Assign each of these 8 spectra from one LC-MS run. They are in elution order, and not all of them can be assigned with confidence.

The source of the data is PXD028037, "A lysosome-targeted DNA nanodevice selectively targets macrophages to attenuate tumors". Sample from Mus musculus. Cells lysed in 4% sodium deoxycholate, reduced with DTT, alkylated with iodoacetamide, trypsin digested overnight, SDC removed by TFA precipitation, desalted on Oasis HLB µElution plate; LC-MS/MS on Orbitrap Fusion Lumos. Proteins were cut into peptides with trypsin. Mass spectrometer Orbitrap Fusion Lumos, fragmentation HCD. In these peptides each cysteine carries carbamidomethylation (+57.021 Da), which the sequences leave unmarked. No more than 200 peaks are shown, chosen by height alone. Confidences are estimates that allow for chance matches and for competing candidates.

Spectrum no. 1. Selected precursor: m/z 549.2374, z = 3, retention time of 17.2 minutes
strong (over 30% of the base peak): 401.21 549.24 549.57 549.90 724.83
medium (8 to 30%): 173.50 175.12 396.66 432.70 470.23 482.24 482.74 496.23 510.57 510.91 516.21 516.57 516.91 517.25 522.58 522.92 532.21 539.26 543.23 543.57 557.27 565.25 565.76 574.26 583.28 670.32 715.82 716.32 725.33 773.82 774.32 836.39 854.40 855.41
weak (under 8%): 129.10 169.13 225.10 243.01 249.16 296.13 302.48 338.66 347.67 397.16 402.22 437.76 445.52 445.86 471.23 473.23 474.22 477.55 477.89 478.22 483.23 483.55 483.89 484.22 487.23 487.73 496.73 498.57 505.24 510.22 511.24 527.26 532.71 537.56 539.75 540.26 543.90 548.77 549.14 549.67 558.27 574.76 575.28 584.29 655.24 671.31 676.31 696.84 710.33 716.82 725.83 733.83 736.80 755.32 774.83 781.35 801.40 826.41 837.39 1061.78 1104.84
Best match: VPDRDSPSHSS[Phospho]PER (98%)
Modifications: phosphorylation on S11
Bonds covered: 8 of 13
Neutral mass: 1644.690 Da
Order not shown by the fragments: P2-D3, R4-D5, P7-S8, S10-S11, P12-E13
Matched peaks: prec+++ 549.24; prec+++ M+1 549.57; y13-H3PO4++ 724.83; prec+++ M+2 549.90; y3 401.21; y13+++ 516.21; prec-H2O+++ 543.23; y5-H3PO4 557.27; b8 854.40; y13-H3PO4++ M+1 725.33; prec-H2O+++ M+1 543.57; b5 583.28; y1 175.12; b11-H3PO4++ 574.26; b9++ 496.23; y13++ 773.82; y13++ M+1 774.32; y6++ 396.66; b8 M+1 855.41; b8-H2O 836.39; b6 670.32; y4-H3PO4 470.23; y9++ 532.21; y5 655.24; y13-H3PO4++ M+2 725.83; y3 M+1 402.22; b9-H2O++ 487.23; prec-H2O+++ M+2 543.90; y5-H3PO4 M+1 558.27; b11-H3PO4++ M+1 574.76; y6++ M+1 397.16; y9++ M+1 532.71; b9++ M+1 496.73; y6-H3PO4++ 347.67; b9-H2O++ M+1 487.73; b8-H2O M+1 837.39; b5 M+1 584.29; y7-H3PO4 781.35; y13++ M+2 774.83; y11+++ 445.52; y9-H3PO4++ 483.23; y11+++ M+1 445.86; internal-SH 225.10; a2 169.13

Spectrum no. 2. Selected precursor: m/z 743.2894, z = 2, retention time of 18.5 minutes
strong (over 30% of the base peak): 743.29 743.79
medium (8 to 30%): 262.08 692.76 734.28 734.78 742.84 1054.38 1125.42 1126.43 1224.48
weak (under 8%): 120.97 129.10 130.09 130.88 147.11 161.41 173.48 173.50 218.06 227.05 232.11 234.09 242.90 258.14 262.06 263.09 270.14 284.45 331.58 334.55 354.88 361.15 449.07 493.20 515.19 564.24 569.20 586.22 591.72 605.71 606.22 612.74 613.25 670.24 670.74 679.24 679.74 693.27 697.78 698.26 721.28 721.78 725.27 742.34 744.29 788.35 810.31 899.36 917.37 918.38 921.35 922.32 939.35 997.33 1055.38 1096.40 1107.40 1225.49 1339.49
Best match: TCVADESHAGCEK with a sodium ion in place of a proton (+21.982 Da) (unlocalised) (90%)
Neutral mass: 1484.564 Da
Matched peaks: prec++ 743.29; prec++ M+1 743.79; b2 262.08; y10 1125.42; prec-H2O++ 734.28; y11 1224.48; y12++ 692.76; prec-H2O++ M+1 734.78; y10 M+1 1126.43; y9 1054.38; b3 361.15; y11 M+1 1225.49; y11++ 612.74; b5 569.20; y11++ M+1 613.25; b12++ 670.24; prec++ M+2 744.29; y4 493.20; a2 234.09; y8 917.37; b12++ M+1 670.74; y5 564.24; y12++ M+1 693.27; y8 M+1 918.38; b8 922.32; y1 147.11; y1-NH3 130.09; y10-H2O 1107.40; y1-H2O 129.10; b2 M+1 263.09; b11++ 605.71; y8-H2O 899.36; y2-H2O 258.14; internal-GC 218.06

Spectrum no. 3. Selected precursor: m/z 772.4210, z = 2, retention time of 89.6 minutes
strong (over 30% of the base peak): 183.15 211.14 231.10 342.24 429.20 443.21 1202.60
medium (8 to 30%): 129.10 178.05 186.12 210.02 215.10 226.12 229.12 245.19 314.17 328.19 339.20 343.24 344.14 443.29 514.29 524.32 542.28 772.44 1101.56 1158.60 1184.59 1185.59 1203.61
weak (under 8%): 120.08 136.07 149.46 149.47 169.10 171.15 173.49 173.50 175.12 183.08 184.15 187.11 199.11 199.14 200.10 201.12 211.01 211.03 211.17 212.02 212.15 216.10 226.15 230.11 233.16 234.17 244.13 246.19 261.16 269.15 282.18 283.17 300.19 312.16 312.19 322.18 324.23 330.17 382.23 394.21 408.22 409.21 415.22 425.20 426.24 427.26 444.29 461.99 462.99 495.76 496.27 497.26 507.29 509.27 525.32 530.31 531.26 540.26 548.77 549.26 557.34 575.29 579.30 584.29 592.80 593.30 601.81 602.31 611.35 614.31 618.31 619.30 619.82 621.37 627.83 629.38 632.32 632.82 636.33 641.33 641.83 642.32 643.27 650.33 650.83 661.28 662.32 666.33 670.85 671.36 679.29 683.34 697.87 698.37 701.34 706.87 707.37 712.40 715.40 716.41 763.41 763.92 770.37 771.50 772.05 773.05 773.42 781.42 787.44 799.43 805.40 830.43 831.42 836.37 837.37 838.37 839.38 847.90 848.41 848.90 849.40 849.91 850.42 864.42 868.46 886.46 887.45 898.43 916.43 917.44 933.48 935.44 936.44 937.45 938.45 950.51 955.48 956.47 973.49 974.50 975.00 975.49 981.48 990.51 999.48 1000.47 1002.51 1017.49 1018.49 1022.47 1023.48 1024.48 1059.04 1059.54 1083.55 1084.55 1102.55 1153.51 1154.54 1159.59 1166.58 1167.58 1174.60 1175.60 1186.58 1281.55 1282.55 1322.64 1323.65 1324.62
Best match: GKPQISTSSSQTPLL (99%)
Modifications: none
Bonds covered: 12 of 14
Neutral mass: 1542.827 Da
Order not shown by the fragments: G1-K2, Q4-I5
Matched peaks: y3 342.24; b12 1202.60; b12 M+1 1203.61; b11-H2O++ 542.28; y4 443.29; y3 M+1 343.24; b12-H2O 1184.59; b11 1101.56; b12-H2O M+1 1185.59; y2 245.19; b2 186.12; internal-PQI 339.20; b5 524.32; b11 M+1 1102.55; b10 973.49; b13-H2O++ 641.33; b13++ 650.33; b3 283.17; b12++ 601.81; internal-TPL 312.19; b9 886.46; a12 1174.60; b13-H2O++ M+1 641.83; b12-H2O++ 592.80; b7 712.40; b8 799.43; b14-H2O++ 697.87; b5-NH3 507.29; b12++ M+1 602.31; b11-H2O 1083.55; b12-H2O++ M+1 593.30; b14-H2O++ M+1 698.37; internal-PQISTS 614.31; b11-H2O M+1 1084.55; b10 M+1 974.50; b6 611.35; b2-NH3 169.10; internal-PQIS 426.24; prec-NH3++ 763.92; b10-H2O 955.48; b13++ M+1 650.83; b14++ 706.87; b4-NH3 394.21; b5 M+1 525.32; b10-H2O M+1 956.47; y4 M+1 444.29; y3-H2O 324.23; y10-H2O 1002.51; b14++ M+1 707.37; y2 M+1 246.19; a12 M+1 1175.60; b9-H2O 868.46; y9 933.48; b8-H2O 781.42; prec-H2O++ 763.41

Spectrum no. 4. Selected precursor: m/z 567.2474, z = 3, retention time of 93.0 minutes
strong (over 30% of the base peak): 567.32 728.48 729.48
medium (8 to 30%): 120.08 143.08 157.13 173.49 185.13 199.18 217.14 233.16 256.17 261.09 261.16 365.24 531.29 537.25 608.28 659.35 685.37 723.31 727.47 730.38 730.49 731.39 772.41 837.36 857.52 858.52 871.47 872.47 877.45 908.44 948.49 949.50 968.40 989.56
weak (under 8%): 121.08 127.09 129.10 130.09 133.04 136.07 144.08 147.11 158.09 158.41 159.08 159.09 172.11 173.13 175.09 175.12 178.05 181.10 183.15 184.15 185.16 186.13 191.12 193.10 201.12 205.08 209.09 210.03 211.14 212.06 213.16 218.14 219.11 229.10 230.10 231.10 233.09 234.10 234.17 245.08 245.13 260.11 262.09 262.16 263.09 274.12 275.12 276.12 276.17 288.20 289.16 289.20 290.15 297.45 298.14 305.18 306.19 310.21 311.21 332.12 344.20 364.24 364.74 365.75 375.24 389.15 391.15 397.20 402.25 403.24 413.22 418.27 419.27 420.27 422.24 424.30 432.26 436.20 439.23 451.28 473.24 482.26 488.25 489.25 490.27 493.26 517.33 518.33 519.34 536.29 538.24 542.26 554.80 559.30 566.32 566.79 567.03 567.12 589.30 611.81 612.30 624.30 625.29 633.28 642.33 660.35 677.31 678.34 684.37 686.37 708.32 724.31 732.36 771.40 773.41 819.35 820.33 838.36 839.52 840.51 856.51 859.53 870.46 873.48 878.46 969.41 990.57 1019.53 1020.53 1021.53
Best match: MIVECVMNN[Deamidated]ATCTR (98%)
Modifications: deamidation on N9
Bonds covered: 12 of 13
Neutral mass: 1698.720 Da
Order not shown by the fragments: M1-I2
Matched peaks: y7 837.36; a2 217.14; y4 537.25; y6 723.31; y5 608.28; y8 968.40; y7 M+1 838.36; b2 245.13; b5 633.28; y6 M+1 724.31; y3 436.20; y1 175.12; y7-NH3 820.33; b4 473.24; y7-H2O 819.35; y4 M+1 538.24; y1-NH3 158.09; b3 344.20; y2 276.17; Imm-C(cam) 133.04

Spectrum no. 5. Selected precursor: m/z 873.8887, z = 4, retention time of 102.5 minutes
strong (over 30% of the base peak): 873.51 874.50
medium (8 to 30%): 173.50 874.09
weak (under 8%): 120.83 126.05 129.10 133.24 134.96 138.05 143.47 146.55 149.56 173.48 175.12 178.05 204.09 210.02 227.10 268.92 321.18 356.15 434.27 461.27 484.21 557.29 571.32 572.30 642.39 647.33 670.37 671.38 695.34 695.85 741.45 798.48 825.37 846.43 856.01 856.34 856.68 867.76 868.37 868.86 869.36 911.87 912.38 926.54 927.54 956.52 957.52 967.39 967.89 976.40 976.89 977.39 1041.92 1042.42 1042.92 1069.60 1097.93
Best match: KIALESVGQPEEQMESGNCSGGDDDWTHLSSK selected as M+1 (90%)
Modifications: only the fixed ones
Bonds covered: 11 of 31
Neutral mass: 3491.526 Da (M+1 peak)
Order not shown by the fragments: K1-S6, P10-Q13, G17-T27, S30-K32
Matched peaks: b9 926.54; y17++ M+1 912.38; y5 571.32; y19++ 1041.92; y3 321.18; y19++ M+2 1042.92; y19++ M+1 1042.42; y17++ 911.87; b9 M+1 927.54; y18-NH3++ 967.89; y23+++ 856.01; internal-QPEE 484.21; internal-PEE 356.15; y18++ M+1 976.89; y23+++ M+1 856.34; b7 741.45; b6 642.39; y18++ 976.40; y4 434.27; y18-H2O++ 967.39; y16++ 868.37; y18++ M+2 977.39; b8 798.48; y1-H2O 129.10

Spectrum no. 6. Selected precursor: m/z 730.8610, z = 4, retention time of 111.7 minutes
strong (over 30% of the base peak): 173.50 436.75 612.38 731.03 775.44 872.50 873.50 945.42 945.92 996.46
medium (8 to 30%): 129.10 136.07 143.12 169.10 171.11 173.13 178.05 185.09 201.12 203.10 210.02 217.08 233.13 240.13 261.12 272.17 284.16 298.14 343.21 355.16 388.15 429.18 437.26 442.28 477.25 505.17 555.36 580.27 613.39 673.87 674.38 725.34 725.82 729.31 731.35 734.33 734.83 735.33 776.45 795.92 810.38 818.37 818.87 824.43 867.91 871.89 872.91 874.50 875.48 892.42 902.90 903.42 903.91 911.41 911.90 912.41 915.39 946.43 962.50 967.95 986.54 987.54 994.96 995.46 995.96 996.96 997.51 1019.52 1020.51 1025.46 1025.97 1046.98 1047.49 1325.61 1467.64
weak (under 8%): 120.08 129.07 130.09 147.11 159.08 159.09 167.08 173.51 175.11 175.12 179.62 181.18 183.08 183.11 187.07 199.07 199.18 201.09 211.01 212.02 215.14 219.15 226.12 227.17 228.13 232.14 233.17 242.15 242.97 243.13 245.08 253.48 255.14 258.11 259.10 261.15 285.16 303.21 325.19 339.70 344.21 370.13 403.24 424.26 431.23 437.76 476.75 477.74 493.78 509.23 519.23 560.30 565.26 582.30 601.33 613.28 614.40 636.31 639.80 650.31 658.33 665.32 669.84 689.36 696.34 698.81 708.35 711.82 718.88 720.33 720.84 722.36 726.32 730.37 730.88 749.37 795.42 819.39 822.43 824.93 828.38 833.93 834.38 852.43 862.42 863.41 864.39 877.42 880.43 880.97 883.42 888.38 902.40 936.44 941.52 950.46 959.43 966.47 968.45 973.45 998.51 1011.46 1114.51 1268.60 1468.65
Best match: AGGSN[Deamidated]GGSGNKPQGPEAPAEGLNPYGLVAPR (75%) or other (25%)
Neutral mass: 2919.415 Da
Matched peaks: y8 872.50; y6 612.38; y8 M+1 873.50; y8++ 436.75; y7 775.44; y3 343.21; internal-GPEA 355.16; b17++ 734.33; b17++ M+1 734.83; y9 986.54; b21++ 911.41; b21++ M+1 911.90; y4 442.28; y6 M+1 613.39; y8++ M+1 437.26; y2 272.17; internal-PEA 298.14; b19++ M+1 818.87; b21++ M+2 912.41; y9 M+1 987.54; y7 M+1 776.45; b17 1467.64; Imm-Y 136.07; y8 M+2 874.50; b17++ M+2 735.33; b19++ 818.37; y5 555.36; b21-NH3++ 902.90; internal-PQGPEA 580.27; internal-APA 240.13; b17-NH3++ 725.82; b22++ 967.95; b5 388.15; y8++ M+2 437.76; b11 888.38; b22++ M+1 968.45; b22-NH3++ 959.43; internal-LNP 325.19; y1 175.12; b17 M+1 1468.65; y2-NH3 255.14; b21-H2O++ 902.40; b17-NH3++ M+1 726.32; y30+++ 950.46; y9++ 493.78; internal-PYGL 431.23; b5-H2O 370.13; internal-PYGLVA 601.33; y14-NH3++ 718.88; b16++ 698.81; internal-PQGPE 509.23; y3 M+1 344.21; internal-AEG 258.11; b2 129.07

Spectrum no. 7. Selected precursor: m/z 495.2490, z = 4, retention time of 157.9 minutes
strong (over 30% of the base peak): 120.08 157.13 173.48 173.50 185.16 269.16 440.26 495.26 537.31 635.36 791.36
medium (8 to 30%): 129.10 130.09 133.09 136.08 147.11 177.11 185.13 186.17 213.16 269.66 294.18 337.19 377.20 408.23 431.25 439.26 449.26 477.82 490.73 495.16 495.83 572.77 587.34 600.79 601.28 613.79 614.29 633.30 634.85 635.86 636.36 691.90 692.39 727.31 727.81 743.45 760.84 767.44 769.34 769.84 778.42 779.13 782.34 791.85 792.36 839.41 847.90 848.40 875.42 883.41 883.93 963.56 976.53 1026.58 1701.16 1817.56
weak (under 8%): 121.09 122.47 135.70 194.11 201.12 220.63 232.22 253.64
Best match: VLALSVETEYTFPLTEK, carrying a calcium ion in place of two protons (+37.947 Da) at an undetermined site (40%) or other (60%)
Neutral mass: 1976.967 Da
Matched peaks: a2 185.16; Imm-F 120.08; y13++ 791.36; y5 587.34; y13++ M+1 791.85; y1 147.11; b2 213.16; y3 377.20; y1-H2O 129.10; y14++ M+1 848.40; y5++ 294.18; y13-H2O++ 782.34; y14++ 847.90; y13++ M+2 792.36; y1-NH3 130.09; a2 M+1 186.17; y15++ 883.41; Imm-Y 136.08; Imm-F M+1 121.09

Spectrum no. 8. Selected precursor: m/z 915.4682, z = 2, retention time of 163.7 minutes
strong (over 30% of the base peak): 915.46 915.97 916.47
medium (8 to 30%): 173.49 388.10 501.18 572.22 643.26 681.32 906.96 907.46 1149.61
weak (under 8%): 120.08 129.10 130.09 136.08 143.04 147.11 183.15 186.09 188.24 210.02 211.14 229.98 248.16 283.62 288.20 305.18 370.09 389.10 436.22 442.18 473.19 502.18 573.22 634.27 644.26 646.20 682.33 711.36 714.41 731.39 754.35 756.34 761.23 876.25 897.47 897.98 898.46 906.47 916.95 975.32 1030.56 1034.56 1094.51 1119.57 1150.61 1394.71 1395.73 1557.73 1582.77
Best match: CLAN[Ammonia-loss]LRPLLDSGTMGTK (70%) or other (30%)
Neutral mass: 1828.922 Da
Matched peaks: prec++ M+1 915.97; prec++ 915.46; prec++ M+2 916.47; prec-NH3++ 906.96; b10 1149.61; prec-NH3++ M+1 907.46; y7 681.32; prec-H2O++ 906.47; y2 248.16; y3 305.18; b10 M+1 1150.61; y1 147.11; b6 711.36; b13 1394.71; y1-H2O 129.10; y4 436.22; y1-NH3 130.09; y11 1119.57; b15 1582.77; b4 442.18; b9 1034.56